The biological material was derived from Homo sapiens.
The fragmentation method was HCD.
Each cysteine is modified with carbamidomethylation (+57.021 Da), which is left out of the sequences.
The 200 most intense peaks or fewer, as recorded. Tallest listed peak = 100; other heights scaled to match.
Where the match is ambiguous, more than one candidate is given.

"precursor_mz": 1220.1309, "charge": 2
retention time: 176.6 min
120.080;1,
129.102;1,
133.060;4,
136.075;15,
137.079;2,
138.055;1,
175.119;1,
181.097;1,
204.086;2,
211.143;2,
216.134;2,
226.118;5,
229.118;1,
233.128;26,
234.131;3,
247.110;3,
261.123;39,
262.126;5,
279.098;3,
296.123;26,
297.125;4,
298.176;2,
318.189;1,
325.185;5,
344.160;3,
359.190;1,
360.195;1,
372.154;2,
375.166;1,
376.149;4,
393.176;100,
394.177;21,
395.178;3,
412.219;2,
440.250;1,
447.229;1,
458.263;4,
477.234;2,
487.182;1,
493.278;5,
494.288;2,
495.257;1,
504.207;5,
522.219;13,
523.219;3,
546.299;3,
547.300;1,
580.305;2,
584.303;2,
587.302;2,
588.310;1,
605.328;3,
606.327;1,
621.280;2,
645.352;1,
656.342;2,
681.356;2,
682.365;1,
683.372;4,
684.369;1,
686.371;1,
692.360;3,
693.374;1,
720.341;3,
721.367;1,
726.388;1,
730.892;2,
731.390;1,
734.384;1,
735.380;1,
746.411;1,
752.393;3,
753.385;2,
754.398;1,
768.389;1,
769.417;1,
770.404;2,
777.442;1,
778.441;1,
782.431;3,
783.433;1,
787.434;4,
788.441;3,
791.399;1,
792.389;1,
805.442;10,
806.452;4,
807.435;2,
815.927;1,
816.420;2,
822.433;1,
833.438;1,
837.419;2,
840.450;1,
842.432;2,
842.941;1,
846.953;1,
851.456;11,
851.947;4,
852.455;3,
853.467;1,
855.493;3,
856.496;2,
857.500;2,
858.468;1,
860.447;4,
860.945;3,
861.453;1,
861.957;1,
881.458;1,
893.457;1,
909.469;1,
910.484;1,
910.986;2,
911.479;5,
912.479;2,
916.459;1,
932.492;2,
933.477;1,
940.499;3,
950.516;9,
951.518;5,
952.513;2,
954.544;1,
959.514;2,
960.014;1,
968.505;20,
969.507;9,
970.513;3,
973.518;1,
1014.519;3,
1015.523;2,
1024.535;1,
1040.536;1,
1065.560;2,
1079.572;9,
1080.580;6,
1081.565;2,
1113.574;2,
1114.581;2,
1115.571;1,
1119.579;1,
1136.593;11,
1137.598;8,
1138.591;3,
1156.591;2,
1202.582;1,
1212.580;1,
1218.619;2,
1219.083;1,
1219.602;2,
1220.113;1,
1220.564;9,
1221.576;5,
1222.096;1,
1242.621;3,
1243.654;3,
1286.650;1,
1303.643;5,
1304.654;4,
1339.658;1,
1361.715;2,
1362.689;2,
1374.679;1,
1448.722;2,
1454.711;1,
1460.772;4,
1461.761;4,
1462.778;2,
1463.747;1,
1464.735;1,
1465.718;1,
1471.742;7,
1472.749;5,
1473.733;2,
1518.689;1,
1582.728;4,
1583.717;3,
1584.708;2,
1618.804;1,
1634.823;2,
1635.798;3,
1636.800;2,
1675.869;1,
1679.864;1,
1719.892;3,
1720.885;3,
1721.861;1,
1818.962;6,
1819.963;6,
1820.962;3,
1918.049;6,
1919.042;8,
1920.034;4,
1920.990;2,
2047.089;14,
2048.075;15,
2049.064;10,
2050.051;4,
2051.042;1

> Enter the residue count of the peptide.
Residues: 22.

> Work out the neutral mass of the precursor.
Neutral mass = 2 × (m/z − 1.00728) = 2438.247 Da.

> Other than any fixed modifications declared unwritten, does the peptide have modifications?
No reportable modification.

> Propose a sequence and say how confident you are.
SKLEFSIYPAPQVSTAVVEPYN, probability 0.99

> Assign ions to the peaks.
* 120.080 = Imm-F
* 133.060 = y1
* 136.075 = Imm-Y
* 137.079 = Imm-Y isotope
* 216.134 = b2
* 226.118 = int. PQ
* 229.118 = int. VE
* 233.128 = int. YP-CO
* 234.131 = int. YP-CO isotope
* 261.123 = int. YP
* 262.126 = int. YP isotope
* 279.098 = y2-NH3
* 296.123 = y2
* 297.125 = y2 isotope
* 325.185 = int. PQV
* 359.190 = int. VSTA
* 375.166 = y3-H2O
* 376.149 = y3-NH3
* 393.176 = y3
* 394.177 = y3 isotope
* 395.178 = y3 2nd isotope
* 412.219 = int. PQVS
* 440.250 = b4-H2O
* 458.263 = b4
* 477.234 = int. LEFS
* 493.278 = int. PAPQV
* 504.207 = y4-H2O
* 522.219 = y4
* 523.219 = y4 isotope
* 580.305 = int. PAPQVS
* 584.303 = int. PQVSTA
* 605.328 = b5
* 606.327 = b5 isotope
* 621.280 = y5
* 681.356 = b12++
* 692.360 = b6
* 730.892 = b13++
* 731.390 = b13++ isotope
* 787.434 = b7-H2O
* 788.441 = b7-H2O isotope
* 791.399 = y7
* 805.442 = b7
* 806.452 = b7 isotope
* 815.927 = b15-H2O++
* 816.420 = b15-NH3++
* 860.447 = b16++
* 860.945 = b16++ isotope
* 861.453 = b16++ 2nd isotope
* 861.957 = b16++ 3rd isotope
* 950.516 = b18-H2O++
* 959.514 = b18++
* 960.014 = b18++ isotope
* 968.505 = b8
* 969.507 = b8 isotope
* 970.513 = b8 2nd isotope
* 1065.560 = b9
* 1119.579 = b10-NH3
* 1136.593 = b10
* 1137.598 = b10 isotope
* 1303.643 = y12
* 1304.654 = y12 isotope
* 1361.715 = b12
* 1374.679 = y13
* 1454.711 = y14-NH3
* 1460.772 = b13
* 1471.742 = y14
* 1472.749 = y14 isotope
* 1719.892 = b16
* 1720.885 = b16 isotope
* 1818.962 = b17
* 1819.963 = b17 isotope
* 1820.962 = b17 2nd isotope
* 1918.049 = b18
* 1919.042 = b18 isotope
* 1920.034 = b18 2nd isotope
* 2047.089 = b19

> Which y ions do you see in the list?
y1, y2, y3, y4, y5, y7, y12, y13 and y14.

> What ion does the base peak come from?
m/z 393.176 is identified as y3, representing the last 3 residues (PYN), charge 1+.